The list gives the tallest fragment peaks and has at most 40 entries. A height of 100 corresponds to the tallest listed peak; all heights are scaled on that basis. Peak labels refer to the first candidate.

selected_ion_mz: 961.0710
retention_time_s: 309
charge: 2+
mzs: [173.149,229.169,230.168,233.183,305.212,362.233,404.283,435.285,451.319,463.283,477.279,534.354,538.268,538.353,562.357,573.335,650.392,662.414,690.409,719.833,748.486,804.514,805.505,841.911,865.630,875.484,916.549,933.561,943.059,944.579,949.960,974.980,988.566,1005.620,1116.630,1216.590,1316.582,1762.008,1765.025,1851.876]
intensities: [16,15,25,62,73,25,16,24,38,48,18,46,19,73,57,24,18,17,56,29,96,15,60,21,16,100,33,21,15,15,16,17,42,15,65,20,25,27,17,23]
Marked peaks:
875.484 b6
748.486 y4
305.212 tag ion
538.353 y2
1116.630 b8
805.505 y5
562.357 b3
690.409 b4
463.283 b2
534.354 a3
988.566 b7
451.319 y1
916.549 y6-NH3
362.233 b1
435.285 a2
933.561 y6
662.414 a4
Sequence: (+304.21)-GTVQGQLQGPISK(+304.21)
Confidence: almost certain, 99%
Calculated monoisotopic mass: 1920.1290 Da; Matched intensity: 64%; Backbone bonds with an ion: 10 of 12; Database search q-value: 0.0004; Protein: Acylphosphatase-1 (ACYP1, P07311); Position in protein: 46-58; Neutral mass: 1920.127 Da

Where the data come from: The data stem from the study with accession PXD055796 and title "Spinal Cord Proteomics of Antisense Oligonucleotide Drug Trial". Source organism: Homo sapiens. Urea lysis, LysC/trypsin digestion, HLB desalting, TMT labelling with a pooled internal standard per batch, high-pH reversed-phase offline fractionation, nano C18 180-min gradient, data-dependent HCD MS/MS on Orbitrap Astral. Recorded for this sample: run type: fraction series; material: spinal cord tissue; extract: high-pH reversed-phase peptide fraction; fraction: 05. Protease for the digest: trypsin. The instrument was Orbitrap Astral, and the fragmentation method was HCD.